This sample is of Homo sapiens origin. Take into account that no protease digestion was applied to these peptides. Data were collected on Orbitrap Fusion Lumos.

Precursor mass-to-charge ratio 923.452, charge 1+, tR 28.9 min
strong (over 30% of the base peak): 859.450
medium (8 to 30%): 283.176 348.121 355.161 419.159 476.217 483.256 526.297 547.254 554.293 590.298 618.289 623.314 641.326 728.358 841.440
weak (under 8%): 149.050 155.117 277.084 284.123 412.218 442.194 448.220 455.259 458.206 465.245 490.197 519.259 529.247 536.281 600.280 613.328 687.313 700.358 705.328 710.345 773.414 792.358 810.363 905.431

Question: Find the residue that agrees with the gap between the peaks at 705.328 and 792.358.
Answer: The spacing comes out at 87.030. That corresponds to serine (S), residue mass 87.032.

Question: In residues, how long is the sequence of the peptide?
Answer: 9 residues long.

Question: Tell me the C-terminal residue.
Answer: Leucine or isoleucine, i.e. L/I.

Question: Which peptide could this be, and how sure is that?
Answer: KAM[Oxidation]EAASSL
ID confidence: 98%
Other candidates: none found

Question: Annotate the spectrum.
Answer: b3-CH4SO+ = 283.176; b4-CH4SO+ = 412.218; a4+ = 448.220; b4-H2O+ = 458.206; b4+ = 476.217; b5-CH4SO+ = 483.256; a5+ = 519.259; b5-H2O+ = 529.247; b5+ = 547.254; b6-CH4SO+ = 554.293; a6+ = 590.298; b6-H2O+ = 600.280; b6+ = 618.289; b7-CH4SO+ = 641.326; b7-H2O+ = 687.313; b7+ = 705.328; b8-CH4SO+ = 728.358; b8+ = 792.358; prec-CH4SO+ = 859.450; prec-H2O+ = 905.431